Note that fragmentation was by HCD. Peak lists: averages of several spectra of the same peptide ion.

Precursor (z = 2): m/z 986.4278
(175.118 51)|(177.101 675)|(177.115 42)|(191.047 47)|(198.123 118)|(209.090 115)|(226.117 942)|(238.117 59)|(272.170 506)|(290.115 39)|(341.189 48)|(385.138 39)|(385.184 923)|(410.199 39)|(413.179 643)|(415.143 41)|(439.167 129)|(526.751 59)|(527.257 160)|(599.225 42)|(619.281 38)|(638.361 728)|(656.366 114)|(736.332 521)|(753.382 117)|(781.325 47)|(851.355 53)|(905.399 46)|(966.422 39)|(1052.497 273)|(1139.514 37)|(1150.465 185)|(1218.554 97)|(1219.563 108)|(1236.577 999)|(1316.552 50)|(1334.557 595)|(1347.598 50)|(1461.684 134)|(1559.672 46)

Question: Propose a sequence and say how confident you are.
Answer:
1) Q(-17.03)PGFPQPSPSDDPSLS(+79.97)PR	99%

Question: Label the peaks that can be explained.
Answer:
175.118	y1
198.123	internal PQ-CO
209.090	b2
226.117	internal PQ
238.117	a3
272.170	y2
341.189	y3-H3PO4
385.184	a4
410.199	internal PQPS
413.179	b4
415.143	internal PSDD
439.167	y3
526.751	y10-H3PO4++
527.257	internal PGFPQ
599.225	internal PSPSDD
638.361	y6-H3PO4
736.332	y6
753.382	y7-H3PO4
851.355	y7
1052.497	y10-H3PO4
1139.514	y11-H3PO4
1150.465	y10
1236.577	y12-H3PO4
1316.552	b13-NH3
1334.557	y12
1461.684	y14-H3PO4
1559.672	y14

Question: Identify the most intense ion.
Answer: What appears at m/z 1236.577 is y12-H3PO4, namely the last 12 residues (PSPSDDPSLSPR), charge 1+ after loss of phosphoric acid.

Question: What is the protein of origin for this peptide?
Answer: Protein phosphatase 1 regulatory subunit 14A (Ppp1r14a, Q91VC7), residues 121 to 138.

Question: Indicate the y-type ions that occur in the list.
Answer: y1, y2, y3, y6, y7, y10, y12 and y14.